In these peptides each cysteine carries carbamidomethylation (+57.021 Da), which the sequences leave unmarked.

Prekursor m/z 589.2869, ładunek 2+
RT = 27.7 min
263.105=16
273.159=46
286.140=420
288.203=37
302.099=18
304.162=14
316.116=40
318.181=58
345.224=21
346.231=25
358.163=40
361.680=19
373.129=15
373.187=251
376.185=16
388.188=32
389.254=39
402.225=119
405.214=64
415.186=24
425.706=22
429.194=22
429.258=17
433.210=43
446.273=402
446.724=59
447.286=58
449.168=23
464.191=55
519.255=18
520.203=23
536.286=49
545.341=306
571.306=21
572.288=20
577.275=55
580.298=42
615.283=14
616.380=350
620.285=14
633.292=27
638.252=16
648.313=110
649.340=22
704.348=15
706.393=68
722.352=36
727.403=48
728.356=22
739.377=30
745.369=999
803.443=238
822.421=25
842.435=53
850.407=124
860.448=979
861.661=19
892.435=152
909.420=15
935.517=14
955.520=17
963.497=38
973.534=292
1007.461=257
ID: GIDFPALCER (99%)
Chemical formula: C51H80N14O16S
Calculated monoisotopic mass: 1176.5597 Da
Error: -0.4 ppm
Intensity explained: 38%
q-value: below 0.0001
Organism: Myxococcus xanthus
Peak assignments:
263.105=16 (?)
273.159=46 (?)
286.140=420 (b3)
288.203=37 (?)
302.099=18 (?)
304.162=14 (y2)
316.116=40 (?)
318.181=58 (?)
345.224=21 (?)
346.231=25 (?)
358.163=40 (?)
361.680=19 (?)
373.129=15 (?)
373.187=251 (y6^2+)
376.185=16 (int(IDF))
388.188=32 (?)
389.254=39 (?)
402.225=119 (?)
405.214=64 (a4)
415.186=24 (?)
425.706=22 (?)
429.194=22 (?)
429.258=17 (?)
433.210=43 (b4)
446.273=402 (?)
446.724=59 (y7^2+)
447.286=58 (?)
449.168=23 (?)
464.191=55 (y3)
519.255=18 (?)
520.203=23 (?)
536.286=49 (?)
545.341=306 (?)
571.306=21 (?)
572.288=20 (?)
577.275=55 (y4)
580.298=42 (?)
615.283=14 (?)
616.380=350 (?)
620.285=14 (?)
633.292=27 (?)
638.252=16 (?)
648.313=110 (y5)
649.340=22 (?)
704.348=15 (?)
706.393=68 (?)
722.352=36 (?)
727.403=48 (?)
728.356=22 (?)
739.377=30 (?)
745.369=999 (y6)
803.443=238 (?)
822.421=25 (?)
842.435=53 (?)
850.407=124 (?)
860.448=979 (?)
861.661=19 (?)
892.435=152 (y7)
909.420=15 (?)
935.517=14 (?)
955.520=17 (?)
963.497=38 (?)
973.534=292 (?)
1007.461=257 (y8)

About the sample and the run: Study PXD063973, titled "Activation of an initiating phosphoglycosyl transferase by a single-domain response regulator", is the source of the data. The biological material was derived from Myxococcus xanthus DK 1622. Sample details: strain: DK1622 background; material: cells. Enzyme used for proteolysis: trypsin. Spectra were acquired by HCD fragmentation; the instrument was Orbitrap Exploris 480.